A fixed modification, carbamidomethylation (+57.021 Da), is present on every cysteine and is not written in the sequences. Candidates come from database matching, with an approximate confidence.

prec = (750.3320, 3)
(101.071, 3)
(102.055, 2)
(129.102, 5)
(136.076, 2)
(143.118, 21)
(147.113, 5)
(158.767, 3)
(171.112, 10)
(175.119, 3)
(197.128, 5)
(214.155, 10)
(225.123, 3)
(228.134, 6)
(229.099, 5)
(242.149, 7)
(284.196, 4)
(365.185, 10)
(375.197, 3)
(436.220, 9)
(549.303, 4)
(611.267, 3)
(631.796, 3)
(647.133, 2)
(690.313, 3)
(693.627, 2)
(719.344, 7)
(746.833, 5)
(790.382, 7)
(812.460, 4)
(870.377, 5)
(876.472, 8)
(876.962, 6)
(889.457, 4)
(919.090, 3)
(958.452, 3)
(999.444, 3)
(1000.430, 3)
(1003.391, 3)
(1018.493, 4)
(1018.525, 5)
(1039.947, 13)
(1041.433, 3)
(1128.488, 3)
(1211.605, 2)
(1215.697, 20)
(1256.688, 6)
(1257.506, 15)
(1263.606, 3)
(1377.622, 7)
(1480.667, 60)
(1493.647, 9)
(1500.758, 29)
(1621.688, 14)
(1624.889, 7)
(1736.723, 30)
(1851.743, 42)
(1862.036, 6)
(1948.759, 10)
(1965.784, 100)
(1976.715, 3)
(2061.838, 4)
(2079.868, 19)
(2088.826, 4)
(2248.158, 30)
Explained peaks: 175.12 [y1], 1018.53 [y9], 631.80 [y11^2+], 1377.62 [y12], 746.83 [y13^2+], 1621.69 [y14], 1736.72 [y15], 1851.74 [y16], 1965.78 [y17], 1039.95 [y18^2+], 693.63 [y18^3+], 171.11 [b2], 284.20 [b3], 1948.76 [y17-17], 2061.84 [y18-17], 611.27 [b6-17], 143.12 [a2], 228.13 [internal IN], 102.06 [imm(E)]
Match: GIINDDEDDEDLMMASGRPR, very high
Modifications: none
Molecular formula: C89H145N27O37S2
Calculated monoisotopic mass: 2247.9736 Da
Precursor mass error: +0.2 ppm
Explained intensity: 44%
Bond coverage: 10 of 19
Protein's organism: Homo sapiens
Order taken from the database: G1-I2, E10-D11, L12-P19

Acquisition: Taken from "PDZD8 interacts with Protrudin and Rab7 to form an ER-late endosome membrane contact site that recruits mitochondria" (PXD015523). In terms of species, the sample is from Homo sapiens. Sample conditions: strain: HCT116; material: cells; treatment: DSP crosslinking; extract: immunoprecipitation, on-bead tryptic digest. Cleavage enzyme: trypsin. The spectra were recorded on Q Exactive Plus. Fragments with a clear isotope pattern were recalculated as singly charged ions.